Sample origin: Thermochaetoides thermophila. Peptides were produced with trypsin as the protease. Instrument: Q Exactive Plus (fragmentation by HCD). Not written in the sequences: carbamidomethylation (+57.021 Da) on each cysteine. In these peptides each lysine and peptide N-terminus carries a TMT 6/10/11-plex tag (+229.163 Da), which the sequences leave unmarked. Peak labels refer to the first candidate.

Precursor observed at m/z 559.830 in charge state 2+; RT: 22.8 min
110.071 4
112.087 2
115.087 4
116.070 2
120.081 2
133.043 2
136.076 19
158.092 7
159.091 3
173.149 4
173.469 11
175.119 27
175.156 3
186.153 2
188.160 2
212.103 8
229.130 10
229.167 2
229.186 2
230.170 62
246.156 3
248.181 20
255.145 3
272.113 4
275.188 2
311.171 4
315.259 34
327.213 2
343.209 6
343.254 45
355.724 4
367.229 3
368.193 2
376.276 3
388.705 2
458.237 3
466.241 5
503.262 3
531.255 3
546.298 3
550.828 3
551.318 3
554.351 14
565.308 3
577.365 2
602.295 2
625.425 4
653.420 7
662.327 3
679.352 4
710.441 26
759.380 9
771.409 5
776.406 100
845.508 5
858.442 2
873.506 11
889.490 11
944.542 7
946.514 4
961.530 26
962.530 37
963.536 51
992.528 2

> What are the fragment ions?
175.119 is y1 +R, 246.156 is y2 +A, 466.241 is y4 +GY, 565.308 is y5 +V, 679.352 is y6 +N, 776.406 is y7 +P, 388.705 is y7^2+, 343.254 is b1 +L, 554.351 is b3 +PN, 653.420 is b4 +V, 710.441 is b5 +G, 873.506 is b6 +Y, 944.542 is b7 +A, 158.092 is y1-NH3, 229.130 is y2-NH3, 662.327 is y6-NH3, 759.380 is y7-NH3, 315.259 is a1, 625.425 is a4, 845.508 is a6, 550.828 is precursor-H2O^2+, 551.318 is precursor-NH3^2+, 212.103 is int(PN), 311.171 is int(PNV), 368.193 is int(PNVG), 531.255 is int(PNVGY), 602.295 is int(PNVGYA), 112.087 is Imm-R-NH3, 136.076 is Imm-Y, 230.170 is intact tag

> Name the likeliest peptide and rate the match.
LPNVGYAR
Confidence: 99%

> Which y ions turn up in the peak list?
y1, y2, y4, y5, y6 and y7.

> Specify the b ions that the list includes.
b1, b3, b4, b5, b6 and b7.

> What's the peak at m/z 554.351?
m/z 554.351 is due to b3, that is, the first 3 residues (LPN), charge 1+.